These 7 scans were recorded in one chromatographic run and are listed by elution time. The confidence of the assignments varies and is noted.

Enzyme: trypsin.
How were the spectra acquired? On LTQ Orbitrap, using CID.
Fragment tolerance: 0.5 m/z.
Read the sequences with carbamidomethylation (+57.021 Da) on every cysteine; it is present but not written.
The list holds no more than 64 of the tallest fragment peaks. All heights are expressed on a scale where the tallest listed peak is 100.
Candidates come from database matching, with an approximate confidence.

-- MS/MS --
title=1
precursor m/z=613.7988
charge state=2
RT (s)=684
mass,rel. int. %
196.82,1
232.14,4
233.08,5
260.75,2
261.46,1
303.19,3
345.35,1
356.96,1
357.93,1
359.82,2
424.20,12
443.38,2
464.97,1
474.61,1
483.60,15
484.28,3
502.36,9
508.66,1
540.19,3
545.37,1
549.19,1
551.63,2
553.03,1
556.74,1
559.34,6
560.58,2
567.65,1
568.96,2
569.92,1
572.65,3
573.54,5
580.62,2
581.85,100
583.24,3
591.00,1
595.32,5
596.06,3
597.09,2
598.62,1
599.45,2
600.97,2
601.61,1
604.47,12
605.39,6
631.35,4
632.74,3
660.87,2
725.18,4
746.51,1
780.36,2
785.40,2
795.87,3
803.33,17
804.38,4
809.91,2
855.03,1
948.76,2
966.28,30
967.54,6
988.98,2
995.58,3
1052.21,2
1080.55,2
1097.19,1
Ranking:
#1 M[+15.9949]IYGDEAKAGR: 99%
Mass error: +5.6 ppm; Intensity explained: 41%; Neutral mass: 1225.583 Da; Residues whose order the peaks leave open: G4-D5, A7-K8, G10-R11
Ions assigned: 966.28 (y9); 803.33 (y8); 483.60 (y9(2+)); 424.20 (b3); 604.47 (prec-H2O(2+)); 502.36 (y5); 967.54 (a9); 233.08 (a2); 631.35 (y6); 232.14 (y2); 804.38 (y8 M+1); 725.18 (b6); 303.19 (y3); 596.06 (b5); 540.19 (y10(2+)); 995.58 (b9)

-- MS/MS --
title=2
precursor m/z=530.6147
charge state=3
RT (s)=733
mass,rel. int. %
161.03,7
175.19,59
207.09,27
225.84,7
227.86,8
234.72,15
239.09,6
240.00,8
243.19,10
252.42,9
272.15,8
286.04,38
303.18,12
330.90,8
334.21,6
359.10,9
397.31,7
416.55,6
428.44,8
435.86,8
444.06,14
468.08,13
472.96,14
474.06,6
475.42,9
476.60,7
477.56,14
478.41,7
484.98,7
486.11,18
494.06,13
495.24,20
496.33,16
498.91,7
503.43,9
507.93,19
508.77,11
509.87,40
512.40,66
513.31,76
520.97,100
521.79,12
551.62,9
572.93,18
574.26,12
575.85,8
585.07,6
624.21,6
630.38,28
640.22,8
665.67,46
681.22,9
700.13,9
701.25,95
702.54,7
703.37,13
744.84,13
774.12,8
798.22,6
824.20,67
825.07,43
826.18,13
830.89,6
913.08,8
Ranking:
#1 TSAADSVQVKNGGTVR: 75%
Neutral mass: 1588.822 Da
Ions assigned: 701.25 (y14(2+)); 175.19 (y1); 665.67 (y13(2+)); 630.38 (y12(2+)); 572.93 (y11(2+)); 744.84 (y15(2+)); 468.08 (y14(3+)); 303.18 (a4); 551.62 (b11(2+)); 161.03 (a2)

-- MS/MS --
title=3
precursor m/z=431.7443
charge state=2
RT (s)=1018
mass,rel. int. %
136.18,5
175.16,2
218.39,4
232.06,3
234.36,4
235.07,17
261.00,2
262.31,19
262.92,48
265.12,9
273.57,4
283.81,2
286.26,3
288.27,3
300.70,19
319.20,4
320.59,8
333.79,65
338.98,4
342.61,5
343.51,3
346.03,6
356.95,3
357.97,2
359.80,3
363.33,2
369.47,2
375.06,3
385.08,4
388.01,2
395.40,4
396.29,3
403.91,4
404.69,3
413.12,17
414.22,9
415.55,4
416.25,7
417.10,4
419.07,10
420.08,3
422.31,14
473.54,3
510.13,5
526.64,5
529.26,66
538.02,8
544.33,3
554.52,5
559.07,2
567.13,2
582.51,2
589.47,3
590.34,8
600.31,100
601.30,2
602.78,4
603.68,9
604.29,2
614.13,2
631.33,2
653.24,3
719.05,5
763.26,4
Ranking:
#1 VYAPISGR: 90%
Mass error: +3.7 ppm; Intensity explained: 61%; Neutral mass: 861.474 Da; Residues whose order the peaks leave open: P4-I5
Ions assigned: 600.31 (y6); 529.26 (y5); 333.79 (b3); 262.92 (b2); 300.70 (y6(2+)); 413.12 (b4-H2O); 235.07 (a2); 265.12 (y5(2+)); 319.20 (y3); 763.26 (y7); 232.06 (y2); 544.33 (b5); 175.16 (y1); 631.33 (b6); 601.30 (y6 M+1)

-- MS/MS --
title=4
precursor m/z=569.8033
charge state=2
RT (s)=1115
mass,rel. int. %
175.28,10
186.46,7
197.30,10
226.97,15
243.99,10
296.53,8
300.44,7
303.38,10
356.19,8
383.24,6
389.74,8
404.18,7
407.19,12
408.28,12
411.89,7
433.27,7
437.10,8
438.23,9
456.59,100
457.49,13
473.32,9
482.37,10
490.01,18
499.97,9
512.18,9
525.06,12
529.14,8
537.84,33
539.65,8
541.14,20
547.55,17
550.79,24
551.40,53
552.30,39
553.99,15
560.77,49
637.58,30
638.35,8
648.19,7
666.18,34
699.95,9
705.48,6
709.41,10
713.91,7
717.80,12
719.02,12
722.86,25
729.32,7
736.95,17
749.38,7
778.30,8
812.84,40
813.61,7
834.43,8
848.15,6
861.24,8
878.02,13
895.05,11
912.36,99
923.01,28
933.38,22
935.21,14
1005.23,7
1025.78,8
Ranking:
#1 LIVM[+15.9949]QYNGGK: 99%
Mass error: +6.0 ppm; Intensity explained: 36%; Neutral mass: 1137.592 Da; Residues whose order the peaks leave open: Y6-G8, G9-K10
Ions assigned: 456.59 (y8(2+)); 912.36 (y8); 560.77 (prec-H2O(2+)); 666.18 (y6); 537.84 (y5); 226.97 (b2); 935.21 (b8); 407.19 (y7(2+)); 243.99 (y3-NH3); 473.32 (b4); 861.24 (b7-NH3); 648.19 (y6-H2O)

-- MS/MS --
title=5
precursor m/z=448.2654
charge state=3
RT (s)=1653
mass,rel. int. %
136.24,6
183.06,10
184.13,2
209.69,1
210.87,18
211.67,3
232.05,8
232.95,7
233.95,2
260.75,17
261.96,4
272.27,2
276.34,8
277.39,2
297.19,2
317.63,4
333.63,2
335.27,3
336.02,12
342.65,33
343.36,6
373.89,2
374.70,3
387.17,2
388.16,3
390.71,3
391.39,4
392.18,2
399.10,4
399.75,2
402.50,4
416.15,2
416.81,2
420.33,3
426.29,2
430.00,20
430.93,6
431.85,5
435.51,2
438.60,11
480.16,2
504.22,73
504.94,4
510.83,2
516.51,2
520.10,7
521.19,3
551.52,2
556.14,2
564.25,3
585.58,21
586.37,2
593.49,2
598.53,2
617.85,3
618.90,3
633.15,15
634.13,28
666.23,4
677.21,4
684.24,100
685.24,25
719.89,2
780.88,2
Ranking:
#1 DGYIPLPAKVAAK: 95%
Mass error: +6.5 ppm; Intensity explained: 49%; Neutral mass: 1341.774 Da; Residues whose order the peaks leave open: D1-G2, I4-L6, P7-A8, V10-K13
Ions assigned: 684.24 (y7); 504.22 (y10(2+)); 342.65 (y7(2+)); 685.24 (y7 M+1); 585.58 (y11(2+)); 336.02 (b3); 388.16 (y4); 516.51 (y5)

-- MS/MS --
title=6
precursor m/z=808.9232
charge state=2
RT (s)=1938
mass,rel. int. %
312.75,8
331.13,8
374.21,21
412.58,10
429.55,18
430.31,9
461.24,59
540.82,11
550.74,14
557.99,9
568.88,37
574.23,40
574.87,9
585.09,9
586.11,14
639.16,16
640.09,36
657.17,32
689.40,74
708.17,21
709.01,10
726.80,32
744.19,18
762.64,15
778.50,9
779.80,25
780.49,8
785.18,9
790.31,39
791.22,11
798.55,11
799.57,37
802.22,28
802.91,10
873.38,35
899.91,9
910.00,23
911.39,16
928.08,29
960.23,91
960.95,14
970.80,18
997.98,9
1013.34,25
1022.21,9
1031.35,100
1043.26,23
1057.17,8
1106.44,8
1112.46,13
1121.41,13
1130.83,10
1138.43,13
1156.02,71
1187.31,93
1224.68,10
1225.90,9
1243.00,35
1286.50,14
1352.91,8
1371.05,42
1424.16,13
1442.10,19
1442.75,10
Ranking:
#1 SNEVGVASALDLAQSR: 99%
Mass error: +9.4 ppm; Intensity explained: 55%; Neutral mass: 1615.832 Da; Residues whose order the peaks leave open: S1-N2, G5-V6, A13-R16
Ions assigned: 1031.35 (y10); 1187.31 (y12); 960.23 (y9); 689.40 (y6); 461.24 (y4); 574.23 (y5); 799.57 (prec-H2O(2+)); 640.09 (b7-NH3); 873.38 (y8); 657.17 (b7); 802.22 (y7); 1013.34 (y10-H2O); 1043.26 (b11); 708.17 (y14(2+)); 744.19 (b8); 639.16 (b7-H2O); 911.39 (b10-NH3); 1286.50 (y13); 586.11 (b6); 1112.46 (y11-H2O); 1138.43 (b12-H2O); 557.99 (a6); 785.18 (y7-NH3); 331.13 (b3)

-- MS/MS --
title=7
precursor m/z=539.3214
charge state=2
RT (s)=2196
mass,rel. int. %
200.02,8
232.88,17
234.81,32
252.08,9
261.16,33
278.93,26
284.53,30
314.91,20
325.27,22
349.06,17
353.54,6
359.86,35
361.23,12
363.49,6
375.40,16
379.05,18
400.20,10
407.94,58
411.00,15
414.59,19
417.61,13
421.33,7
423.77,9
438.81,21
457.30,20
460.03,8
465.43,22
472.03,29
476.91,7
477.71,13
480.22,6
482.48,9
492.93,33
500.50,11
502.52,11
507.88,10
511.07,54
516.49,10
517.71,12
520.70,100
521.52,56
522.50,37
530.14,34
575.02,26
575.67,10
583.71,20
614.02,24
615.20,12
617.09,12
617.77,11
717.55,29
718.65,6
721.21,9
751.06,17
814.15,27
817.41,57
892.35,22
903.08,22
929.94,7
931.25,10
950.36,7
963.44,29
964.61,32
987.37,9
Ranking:
#1 IFVTDTILR: 65%
Neutral mass: 1076.628 Da
Ions assigned: 817.41 (y7); 359.86 (y6(2+)); 530.14 (prec-H2O(2+)); 261.16 (b2); 964.61 (y8)